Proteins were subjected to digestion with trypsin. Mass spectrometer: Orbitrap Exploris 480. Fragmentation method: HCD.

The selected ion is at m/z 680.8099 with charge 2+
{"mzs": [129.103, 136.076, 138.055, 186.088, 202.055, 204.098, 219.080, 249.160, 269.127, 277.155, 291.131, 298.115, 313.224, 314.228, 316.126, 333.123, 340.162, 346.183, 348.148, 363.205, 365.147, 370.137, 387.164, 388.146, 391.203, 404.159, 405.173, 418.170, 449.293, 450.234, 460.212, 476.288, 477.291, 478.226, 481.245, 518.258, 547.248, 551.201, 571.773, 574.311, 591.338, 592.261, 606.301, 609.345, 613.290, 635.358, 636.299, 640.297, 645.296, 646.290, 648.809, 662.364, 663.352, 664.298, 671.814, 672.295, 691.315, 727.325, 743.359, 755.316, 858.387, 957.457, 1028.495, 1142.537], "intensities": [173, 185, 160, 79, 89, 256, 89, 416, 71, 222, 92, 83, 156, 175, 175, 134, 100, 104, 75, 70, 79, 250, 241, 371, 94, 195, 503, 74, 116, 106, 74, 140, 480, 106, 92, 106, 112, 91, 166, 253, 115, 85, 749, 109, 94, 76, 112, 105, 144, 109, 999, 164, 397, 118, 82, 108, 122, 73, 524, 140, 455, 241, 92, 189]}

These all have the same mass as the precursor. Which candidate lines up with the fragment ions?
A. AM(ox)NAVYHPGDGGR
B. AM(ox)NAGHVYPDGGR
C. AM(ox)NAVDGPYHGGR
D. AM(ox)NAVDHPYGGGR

D = AM(ox)NAVDHPYGGGR.

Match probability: 99%
Peak assignments: y4 346.183 | y6 606.301 | y7 743.359 | y8 858.387 | y9 957.457 | y10 1028.495 | y11 1142.537 | y11++ 571.773 | y12++ 645.296 | b2 219.080 | b3 333.123 | b4 404.159 | b7 755.316 | y12-CH4SO++ 613.290 | b3-CH4SO 269.127 | b4-CH4SO 340.162 | b7-CH4SO 691.315 | b8-NH3++ 418.170 | a7 727.325 | parent-CH4SO++ 648.809 | parent-NH3++ 672.295 | Y immonium 136.076